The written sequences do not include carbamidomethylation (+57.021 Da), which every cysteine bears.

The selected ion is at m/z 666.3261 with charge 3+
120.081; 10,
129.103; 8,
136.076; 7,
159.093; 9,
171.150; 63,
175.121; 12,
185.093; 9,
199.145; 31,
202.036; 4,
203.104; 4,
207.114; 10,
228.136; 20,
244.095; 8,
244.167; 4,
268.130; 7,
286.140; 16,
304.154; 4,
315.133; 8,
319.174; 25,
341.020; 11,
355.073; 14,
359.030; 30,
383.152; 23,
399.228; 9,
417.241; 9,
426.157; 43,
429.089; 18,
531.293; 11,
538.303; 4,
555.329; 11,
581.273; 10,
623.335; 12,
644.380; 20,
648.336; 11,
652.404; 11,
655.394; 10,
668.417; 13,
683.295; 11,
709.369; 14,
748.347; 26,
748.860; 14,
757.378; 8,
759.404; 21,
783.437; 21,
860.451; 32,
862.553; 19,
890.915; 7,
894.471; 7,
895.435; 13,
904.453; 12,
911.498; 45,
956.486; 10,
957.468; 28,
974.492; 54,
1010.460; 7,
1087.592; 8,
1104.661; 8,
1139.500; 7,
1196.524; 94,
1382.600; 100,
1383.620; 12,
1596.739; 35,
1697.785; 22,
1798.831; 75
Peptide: VVTTTLWGEDADKFDGSR - 99%
Calculated monoisotopic mass: 1995.9538 Da | Share of listed intensity explained: 50% | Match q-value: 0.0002 | Protein match: Replication protein A 70 kDa DNA-binding subunit (Rpa1, Q8VEE4) | Residues: 364-381 | Observed mass: 1995.956 Da | Residues the ladder does not order: A11-D12, F14-D15, G16-S17
Assigned peaks: 1382.600 (y12) | 1196.524 (y11) | 1798.831 (y16) | 171.150 (a2) | 1596.739 (y14) | 199.145 (b2) | 748.347 (y13++) | 319.174 (y3) | 1697.785 (y15) | 783.437 (b7-H2O) | 286.140 (int. TTT-H2O) | 709.369 (y6) | 895.435 (y8) | 175.121 (y1) | 683.295 (y12-NH3++) | 120.081 (F immonium) | 581.273 (y5) | 159.093 (W immonium) | 185.093 (int. TT-H2O) | 1010.460 (y9) | 1139.500 (y10) | 890.915 (y16-H2O++) | 203.104 (int. TT) | 304.154 (int. TTT)

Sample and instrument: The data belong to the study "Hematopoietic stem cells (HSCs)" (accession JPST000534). Sample origin: Mus musculus. Sample details: material: hematopoietic stem cells. For digestion, trypsin was used. Acquisition instrument: Orbitrap Fusion Lumos.